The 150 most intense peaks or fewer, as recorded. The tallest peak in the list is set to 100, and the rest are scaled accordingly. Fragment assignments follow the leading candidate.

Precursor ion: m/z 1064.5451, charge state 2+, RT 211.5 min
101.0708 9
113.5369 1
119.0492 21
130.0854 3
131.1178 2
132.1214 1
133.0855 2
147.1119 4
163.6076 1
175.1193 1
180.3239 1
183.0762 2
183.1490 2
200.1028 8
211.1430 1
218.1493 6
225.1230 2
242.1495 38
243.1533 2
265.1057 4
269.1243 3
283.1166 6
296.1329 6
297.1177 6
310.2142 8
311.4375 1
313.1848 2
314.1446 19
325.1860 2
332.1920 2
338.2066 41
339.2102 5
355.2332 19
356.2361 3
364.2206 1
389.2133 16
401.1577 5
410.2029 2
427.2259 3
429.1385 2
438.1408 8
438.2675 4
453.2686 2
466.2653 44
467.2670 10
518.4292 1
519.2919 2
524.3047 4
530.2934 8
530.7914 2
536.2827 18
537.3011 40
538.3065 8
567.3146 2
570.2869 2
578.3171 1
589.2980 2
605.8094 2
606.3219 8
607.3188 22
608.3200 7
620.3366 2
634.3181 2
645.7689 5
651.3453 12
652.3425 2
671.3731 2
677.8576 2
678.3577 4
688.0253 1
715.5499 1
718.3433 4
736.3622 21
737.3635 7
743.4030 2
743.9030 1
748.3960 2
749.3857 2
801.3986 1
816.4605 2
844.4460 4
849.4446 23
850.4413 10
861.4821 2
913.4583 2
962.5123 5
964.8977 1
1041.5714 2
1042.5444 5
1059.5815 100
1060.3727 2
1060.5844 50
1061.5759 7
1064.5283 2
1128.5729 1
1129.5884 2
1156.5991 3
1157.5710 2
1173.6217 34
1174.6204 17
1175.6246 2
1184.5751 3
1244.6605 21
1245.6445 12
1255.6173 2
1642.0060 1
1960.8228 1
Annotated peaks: 130.0854 [y1-NH3], 147.1119 [y1], 183.1490 [internal-PL-CO], 211.1430 [internal-PL], 218.1493 [y2], 325.1860 [internal-NPL], 332.1920 [y3], 389.2133 [y4], 438.2675 [internal-NPLL], 453.2686 [internal-PLLE], 524.3047 [internal-PLLEA], 530.2934 [y10²⁺], 530.7914 [y10²⁺ 13C], 536.2827 [y5], 607.3188 [y6], 608.3200 [y6 13C], 671.3731 [internal-PLLEAF], 718.3433 [y7-H2O], 736.3622 [y7], 737.3635 [y7 13C], 849.4446 [y8], 850.4413 [y8 13C], 1041.5714 [y10-H2O], 1042.5444 [y10-NH3], 1059.5815 [y10], 1060.5844 [y10 13C], 1156.5991 [y11-NH3], 1173.6217 [y11], 1174.6204 [y11 13C], 1175.6246 [y11 13C2], 1244.6605 [y12]
Proposed peptide: [Carbamyl]-IDDRIVEANPLLEAFGNAK (high)
Modified residues: carbamylation on the N-terminus
Calculated mass: 2127.0960 Da
Share of listed intensity explained: 48%
Bonds covered: 11 of 18
Taxon: Homo sapiens
Neutral mass: 2127.076 Da

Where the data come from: The sample originates from Homo sapiens. Recorded for this sample: material: colorectal tissue, microdissected cells (FFPE); clinical group: adenoma. Peptides were fragmented with HCD.